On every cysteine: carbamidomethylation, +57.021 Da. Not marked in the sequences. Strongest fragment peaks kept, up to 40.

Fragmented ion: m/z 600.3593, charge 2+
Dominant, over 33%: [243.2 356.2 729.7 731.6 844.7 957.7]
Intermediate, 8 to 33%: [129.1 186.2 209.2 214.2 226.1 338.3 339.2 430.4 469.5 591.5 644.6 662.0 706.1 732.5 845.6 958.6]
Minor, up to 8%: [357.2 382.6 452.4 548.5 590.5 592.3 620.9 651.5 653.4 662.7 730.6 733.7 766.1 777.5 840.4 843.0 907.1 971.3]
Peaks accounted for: y4+ = 430.4, y6+ +TI = 644.6, y7+ +S = 731.6, y8+ +I = 844.7, y9+ +I = 957.7, b2+ +NK = 243.2, b3+ +I = 356.2, b4+ +I = 469.5, b2-NH3+ = 226.1, b3-H2O+ = 338.3, b4-NH3+ = 452.4, p-H2O++ = 591.5, b3+ M+1 = 357.2, y7+ M+1 = 732.5, y8+ M+1 = 845.6, y9+ M+1 = 958.6
Likeliest peptide: NKIISTIPTGR (prob. 99%)
Mass error: +0.6 ppm
Cleavages seen: 5 of 10
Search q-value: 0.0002
Neutral mass: 1198.704 Da

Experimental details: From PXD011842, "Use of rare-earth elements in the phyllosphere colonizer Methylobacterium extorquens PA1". organism=Methylorubrum extorquens PA1. Experimental condition: strain: PA1; material: bacterial cells. The protease used was trypsin. Fragmentation was carried out by HCD, with Orbitrap Fusion as the instrument. Fragment masses are of low resolution, good to about 0.5 m/z.